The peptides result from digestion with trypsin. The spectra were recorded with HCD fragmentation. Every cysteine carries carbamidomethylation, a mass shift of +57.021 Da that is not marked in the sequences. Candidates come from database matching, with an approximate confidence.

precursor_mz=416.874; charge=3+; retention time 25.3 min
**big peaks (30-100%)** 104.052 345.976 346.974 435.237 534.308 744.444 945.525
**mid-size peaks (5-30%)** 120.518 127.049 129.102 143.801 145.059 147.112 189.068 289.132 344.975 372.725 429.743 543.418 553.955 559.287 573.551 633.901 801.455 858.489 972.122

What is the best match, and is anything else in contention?
1) MGDSGGPLVCKK [confident, 99%]

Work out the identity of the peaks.
imm. M = 104.052, int(SG-18) = 127.049, y1-18 = 129.102, int(SG) = 145.059, y1 = 147.112, b2 = 189.068, int(CK) = 289.132, y6(2+) = 372.725, y8(2+) = 429.743, y3 = 435.237, y4 = 534.308, y11(2+) = 559.287, y6 = 744.444, y7 = 801.455, y8 = 858.489, y9 = 945.525

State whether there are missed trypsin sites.
1 in total, after K11.

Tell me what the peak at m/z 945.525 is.
Peak m/z 945.525 -> y9: the last 9 residues (SGGPLVCKK), charge 1+.

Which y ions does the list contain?
y1, y3, y4, y6, y7, y8, y9 and y11.